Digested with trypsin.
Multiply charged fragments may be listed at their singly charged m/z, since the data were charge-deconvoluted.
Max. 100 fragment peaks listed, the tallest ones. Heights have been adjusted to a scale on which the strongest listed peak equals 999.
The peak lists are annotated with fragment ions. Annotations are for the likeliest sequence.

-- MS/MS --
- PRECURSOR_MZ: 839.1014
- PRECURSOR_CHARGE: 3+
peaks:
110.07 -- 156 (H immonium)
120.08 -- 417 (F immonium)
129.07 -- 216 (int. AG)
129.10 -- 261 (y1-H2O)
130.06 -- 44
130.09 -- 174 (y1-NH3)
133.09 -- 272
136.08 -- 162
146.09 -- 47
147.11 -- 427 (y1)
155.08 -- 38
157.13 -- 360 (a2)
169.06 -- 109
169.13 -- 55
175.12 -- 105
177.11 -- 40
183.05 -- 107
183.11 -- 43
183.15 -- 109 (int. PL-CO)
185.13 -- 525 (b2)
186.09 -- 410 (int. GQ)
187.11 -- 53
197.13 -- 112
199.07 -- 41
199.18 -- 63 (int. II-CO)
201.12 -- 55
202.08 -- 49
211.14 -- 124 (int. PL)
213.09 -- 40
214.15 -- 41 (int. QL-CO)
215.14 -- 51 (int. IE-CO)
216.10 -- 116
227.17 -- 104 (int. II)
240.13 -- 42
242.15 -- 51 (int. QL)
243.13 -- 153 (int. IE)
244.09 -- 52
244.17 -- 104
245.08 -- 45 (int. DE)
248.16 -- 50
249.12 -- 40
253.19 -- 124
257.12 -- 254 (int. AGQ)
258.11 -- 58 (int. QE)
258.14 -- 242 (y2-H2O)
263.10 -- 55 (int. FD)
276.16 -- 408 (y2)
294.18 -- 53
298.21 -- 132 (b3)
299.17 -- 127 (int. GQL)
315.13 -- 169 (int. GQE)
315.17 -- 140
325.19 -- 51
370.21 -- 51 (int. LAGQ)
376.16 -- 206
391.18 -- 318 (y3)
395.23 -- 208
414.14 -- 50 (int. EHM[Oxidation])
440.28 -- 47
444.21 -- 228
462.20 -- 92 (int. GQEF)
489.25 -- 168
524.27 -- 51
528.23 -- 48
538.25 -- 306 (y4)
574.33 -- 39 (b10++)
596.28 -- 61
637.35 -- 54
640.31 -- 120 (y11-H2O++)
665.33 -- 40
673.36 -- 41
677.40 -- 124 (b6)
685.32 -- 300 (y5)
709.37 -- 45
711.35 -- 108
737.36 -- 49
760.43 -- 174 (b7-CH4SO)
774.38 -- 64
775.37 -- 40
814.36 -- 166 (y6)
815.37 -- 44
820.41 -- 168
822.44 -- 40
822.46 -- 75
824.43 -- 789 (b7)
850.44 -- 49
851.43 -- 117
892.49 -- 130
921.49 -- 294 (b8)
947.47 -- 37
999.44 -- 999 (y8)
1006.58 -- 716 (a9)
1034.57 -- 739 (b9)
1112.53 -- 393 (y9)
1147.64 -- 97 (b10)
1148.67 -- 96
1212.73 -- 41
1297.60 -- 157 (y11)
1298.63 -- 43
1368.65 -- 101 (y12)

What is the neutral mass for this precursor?
That works out to 2514.282 Da: (m/z − 1.00728) × 3.

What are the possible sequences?
LAIIEHM[Oxidation]PLLAGQLGQEFFDEK
How sure: confident, 99%

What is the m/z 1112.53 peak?
m/z: 1112.53 | Ion: y9 | Description: the last 9 residues (LGQEFFDEK), charge 1+

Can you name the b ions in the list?
b2, b3, b6, b7, b8, b9 and b10.

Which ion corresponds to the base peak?
m/z 999.44 corresponds to y8, i.e. the last 8 residues (GQEFFDEK), charge 1+.

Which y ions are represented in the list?
y1, y2, y3, y4, y5, y6, y8, y9, y11 and y12.